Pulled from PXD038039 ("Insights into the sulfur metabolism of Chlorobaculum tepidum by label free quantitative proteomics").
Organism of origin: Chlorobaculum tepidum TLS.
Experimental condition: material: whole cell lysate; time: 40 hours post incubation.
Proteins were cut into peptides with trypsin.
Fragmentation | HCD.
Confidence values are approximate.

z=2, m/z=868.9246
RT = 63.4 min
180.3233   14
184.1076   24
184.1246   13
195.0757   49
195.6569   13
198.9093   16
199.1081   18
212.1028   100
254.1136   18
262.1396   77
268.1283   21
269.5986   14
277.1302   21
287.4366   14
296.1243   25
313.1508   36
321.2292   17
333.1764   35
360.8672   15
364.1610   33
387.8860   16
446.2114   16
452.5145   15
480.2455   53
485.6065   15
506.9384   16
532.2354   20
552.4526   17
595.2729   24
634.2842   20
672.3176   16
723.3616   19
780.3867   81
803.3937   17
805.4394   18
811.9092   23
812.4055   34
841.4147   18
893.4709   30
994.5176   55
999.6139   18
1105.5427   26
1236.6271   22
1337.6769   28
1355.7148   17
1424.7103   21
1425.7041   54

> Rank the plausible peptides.
NPTSTNQTLGKDFADK (prob. 99%)

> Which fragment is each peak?
212.1028 b2
780.3867 y7
262.1396 y2
994.5176 y9
480.2455 y4
195.0757 b2-NH3
313.1508 b3
333.1764 y3
812.4055 y15++ iso1
893.4709 y8
1337.6769 y12
1105.5427 y10-NH3
296.1243 b3-NH3
595.2729 y5
184.1076 a2
811.9092 y15++
1236.6271 y11
1424.7103 y13
723.3616 y6
199.1081 int. PT
803.3937 y15-NH3++